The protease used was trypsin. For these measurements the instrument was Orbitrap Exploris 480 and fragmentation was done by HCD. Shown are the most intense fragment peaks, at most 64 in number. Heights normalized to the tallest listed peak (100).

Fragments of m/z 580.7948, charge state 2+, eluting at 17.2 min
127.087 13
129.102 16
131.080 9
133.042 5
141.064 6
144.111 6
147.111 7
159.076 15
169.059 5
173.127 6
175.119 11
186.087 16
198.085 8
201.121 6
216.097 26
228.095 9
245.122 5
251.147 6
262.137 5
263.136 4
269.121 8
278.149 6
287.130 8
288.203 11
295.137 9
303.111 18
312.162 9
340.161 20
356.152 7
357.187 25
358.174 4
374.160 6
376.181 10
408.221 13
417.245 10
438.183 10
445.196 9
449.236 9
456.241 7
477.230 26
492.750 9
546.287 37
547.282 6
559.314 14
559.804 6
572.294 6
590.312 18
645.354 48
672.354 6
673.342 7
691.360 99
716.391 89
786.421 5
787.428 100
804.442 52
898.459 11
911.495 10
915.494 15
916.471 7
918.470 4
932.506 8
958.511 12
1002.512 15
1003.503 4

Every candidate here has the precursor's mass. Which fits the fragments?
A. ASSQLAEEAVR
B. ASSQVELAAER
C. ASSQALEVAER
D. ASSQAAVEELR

ASSQAAVEELR, listed as D.

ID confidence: 99%
Peak annotations: 787.428 y7, 716.391 y6, 645.354 y5, 546.287 y4, 216.097 SQ internal, 1002.512 y9, 159.076 b2, 915.494 y8, 288.203 y2, 898.459 y8-NH3, 175.119 y1, 417.245 y3, 449.236 y8-H2O^2, 131.080 a2, 228.095 b3-H2O, 198.085 SQ-H2O internal, 356.152 b4-H2O, 141.064 b2-H2O, 358.174 SQAA internal